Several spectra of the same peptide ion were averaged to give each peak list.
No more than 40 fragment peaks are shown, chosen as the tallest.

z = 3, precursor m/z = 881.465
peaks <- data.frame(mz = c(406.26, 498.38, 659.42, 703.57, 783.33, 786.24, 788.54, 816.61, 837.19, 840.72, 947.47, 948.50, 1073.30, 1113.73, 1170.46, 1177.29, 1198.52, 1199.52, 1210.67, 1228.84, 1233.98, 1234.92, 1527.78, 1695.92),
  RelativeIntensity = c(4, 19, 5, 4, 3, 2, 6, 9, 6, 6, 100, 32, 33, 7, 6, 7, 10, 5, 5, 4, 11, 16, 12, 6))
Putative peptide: (itraq8)-TPSLLMPPSPIMC(cam)GGDWPLLR
Match probability: 0.90
Calculated mass: 2641.3737 Da; Bond coverage: 8 of 20; Stretches of unproven order: P2-L4, P7-S9, I11-W17, P18-L20
Fragment assignments:
406.26 b(1)
498.38 y(4)
659.42 y(11)++
703.57 b(4)
788.54 a(5)
816.61 b(5)
947.47 b(6)
948.50 b(6) 13C
1073.30 b(17)++
1113.73 a(8)
1210.67 b(9)-H2O
1228.84 b(9)
1234.92 b(20)++
1695.92 y(15)

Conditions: Biological source: Arabidopsis thaliana. The method of fragmentation was CID. Fragment tolerance: 0.5 m/z.